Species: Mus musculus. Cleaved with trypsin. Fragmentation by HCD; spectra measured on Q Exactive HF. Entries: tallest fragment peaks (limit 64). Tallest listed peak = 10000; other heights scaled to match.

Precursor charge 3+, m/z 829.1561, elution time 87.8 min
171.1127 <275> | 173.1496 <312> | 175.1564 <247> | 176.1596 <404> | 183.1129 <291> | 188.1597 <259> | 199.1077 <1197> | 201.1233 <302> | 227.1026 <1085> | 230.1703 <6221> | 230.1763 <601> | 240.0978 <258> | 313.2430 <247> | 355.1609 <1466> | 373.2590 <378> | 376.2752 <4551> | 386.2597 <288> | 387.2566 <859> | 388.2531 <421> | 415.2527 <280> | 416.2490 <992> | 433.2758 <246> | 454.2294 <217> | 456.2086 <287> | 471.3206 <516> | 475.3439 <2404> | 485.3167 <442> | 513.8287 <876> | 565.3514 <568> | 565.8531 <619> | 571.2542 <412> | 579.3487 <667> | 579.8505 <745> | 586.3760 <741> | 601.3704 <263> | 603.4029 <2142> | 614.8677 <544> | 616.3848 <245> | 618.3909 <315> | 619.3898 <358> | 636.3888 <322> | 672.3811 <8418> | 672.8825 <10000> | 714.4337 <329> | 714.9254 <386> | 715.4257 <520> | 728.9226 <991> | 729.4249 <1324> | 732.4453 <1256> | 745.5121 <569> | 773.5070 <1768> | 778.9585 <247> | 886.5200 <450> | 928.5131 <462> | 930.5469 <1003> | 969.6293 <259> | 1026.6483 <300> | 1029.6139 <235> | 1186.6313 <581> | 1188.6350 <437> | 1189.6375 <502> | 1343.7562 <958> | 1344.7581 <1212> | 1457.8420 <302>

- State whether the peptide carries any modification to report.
  Yes - a TMT 6/10/11-plex tag on the N-terminus, a TMT 6/10/11-plex tag on K2 and a TMT 6/10/11-plex tag on K16.

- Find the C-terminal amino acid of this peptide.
  It is lysine (K).

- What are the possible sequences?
    [+229.1629]-WK[+229.1629]PVGMADLVTPEQVK[+229.1629]: near certain, 99%

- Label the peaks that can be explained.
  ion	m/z
internal TP-CO	171.1127
internal VT-H2O	183.1129
internal TP	199.1077
internal VT	201.1233
internal PE	227.1026
cleaved tag	230.1703
internal PEQ	355.1609
y_1	376.2752
b_2++	387.2566
a_1	388.2531
y_5++	415.2527
b_1	416.2490
internal PEQV	454.2294
internal TPEQ	456.2086
y_2	475.3439
b_4++	485.3167
b_5++	513.8287
internal PVGMAD	571.2542
b_6++	579.3487
b_6++ M+1	579.8505
y_3-NH3	586.3760
y_3	603.4029
b_7++	614.8677
b_8++	672.3811
b_8++ M+1	672.8825
y_4-H2O	714.4337
y_4-NH3	715.4257
b_9++	728.9226
b_9++ M+1	729.4249
y_4	732.4453
a_2	745.5121
b_2	773.5070
y_6	930.5469
b_4	969.6293
b_5	1026.6483
y_7	1029.6139
b_8	1343.7562
b_8 M+1	1344.7581

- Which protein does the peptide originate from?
  Auxilin (Dnajc6, Q80TZ3), residues 876 to 891.

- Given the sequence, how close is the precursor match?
  The m/z calculates to 829.1534, so the error is +3.3 ppm.

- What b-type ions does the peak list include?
  b1, b2, b4, b5, b6, b7, b8 and b9.